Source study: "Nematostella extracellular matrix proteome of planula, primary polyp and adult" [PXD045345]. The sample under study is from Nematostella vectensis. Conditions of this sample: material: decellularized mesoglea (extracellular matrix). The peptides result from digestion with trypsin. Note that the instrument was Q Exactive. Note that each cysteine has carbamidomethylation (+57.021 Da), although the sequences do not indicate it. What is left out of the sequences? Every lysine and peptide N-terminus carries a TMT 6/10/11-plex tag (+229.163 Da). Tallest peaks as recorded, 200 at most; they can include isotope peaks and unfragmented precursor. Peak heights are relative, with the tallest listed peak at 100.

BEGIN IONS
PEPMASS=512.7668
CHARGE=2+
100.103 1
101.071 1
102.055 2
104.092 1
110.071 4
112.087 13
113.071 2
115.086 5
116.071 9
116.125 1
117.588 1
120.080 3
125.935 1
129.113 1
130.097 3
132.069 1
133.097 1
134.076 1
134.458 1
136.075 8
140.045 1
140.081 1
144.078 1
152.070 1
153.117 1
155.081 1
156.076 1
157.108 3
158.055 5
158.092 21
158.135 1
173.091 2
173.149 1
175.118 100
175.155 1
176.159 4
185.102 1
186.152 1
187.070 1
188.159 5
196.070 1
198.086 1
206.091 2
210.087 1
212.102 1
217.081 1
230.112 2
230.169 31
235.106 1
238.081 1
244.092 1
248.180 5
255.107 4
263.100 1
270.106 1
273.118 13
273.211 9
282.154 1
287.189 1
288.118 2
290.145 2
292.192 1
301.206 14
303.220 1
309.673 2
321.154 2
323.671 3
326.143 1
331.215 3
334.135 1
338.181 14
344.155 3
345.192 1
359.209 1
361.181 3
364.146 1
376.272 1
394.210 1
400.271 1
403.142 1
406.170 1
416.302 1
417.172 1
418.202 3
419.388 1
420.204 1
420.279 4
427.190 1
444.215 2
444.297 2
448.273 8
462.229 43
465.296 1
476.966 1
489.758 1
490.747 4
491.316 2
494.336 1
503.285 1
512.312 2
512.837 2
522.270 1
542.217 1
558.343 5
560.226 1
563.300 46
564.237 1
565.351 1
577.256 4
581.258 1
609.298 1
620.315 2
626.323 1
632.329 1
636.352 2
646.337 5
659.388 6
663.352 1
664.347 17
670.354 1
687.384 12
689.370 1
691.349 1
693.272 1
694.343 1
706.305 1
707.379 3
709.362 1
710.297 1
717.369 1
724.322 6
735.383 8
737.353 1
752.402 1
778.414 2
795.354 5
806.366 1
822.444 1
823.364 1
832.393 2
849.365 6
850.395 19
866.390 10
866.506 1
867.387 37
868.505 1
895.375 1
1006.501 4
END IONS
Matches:
1. AFDTADR, probability 99%
Theoretical neutral mass: 1023.5188 Da | Mass error: +0.2 ppm | Matched intensity: 58% | Bonds covered: 6 of 6 | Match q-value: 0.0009 | Observed mass: 1023.519 Da
What each peak is:
- 112.09: imm. R-NH3
- 120.08: imm. F
- 129.11: imm. R
- 155.08: int. TA-H2O
- 157.11: y1-H2O
- 158.09: y1-NH3
- 173.09: int. TA
- 175.12: y1
- 187.07: int. AD
- 217.08: int. DT
- 230.17: tag ion
- 235.11: int. FD-CO
- 263.10: int. FD
- 270.11: int. DTA-H2O
- 273.12: y2-NH3
- 273.21: a1
- 288.12: int. DTA
- 290.15: y2
- 301.21: b1
- 344.16: y3-NH3
- 361.18: y3
- 364.15: int. FDT
- 403.14: int. DTAD
- 420.28: a2
- 444.22: y4-H2O
- 448.27: b2
- 462.23: y4
- 560.23: y5-NH3
- 563.30: b3
- 577.26: y5
- 636.35: a4
- 646.34: b4-H2O
- 664.35: b4
- 706.31: y6-H2O
- 717.37: b5-H2O
- 724.32: y6
- 735.38: b5
- 832.39: b6-H2O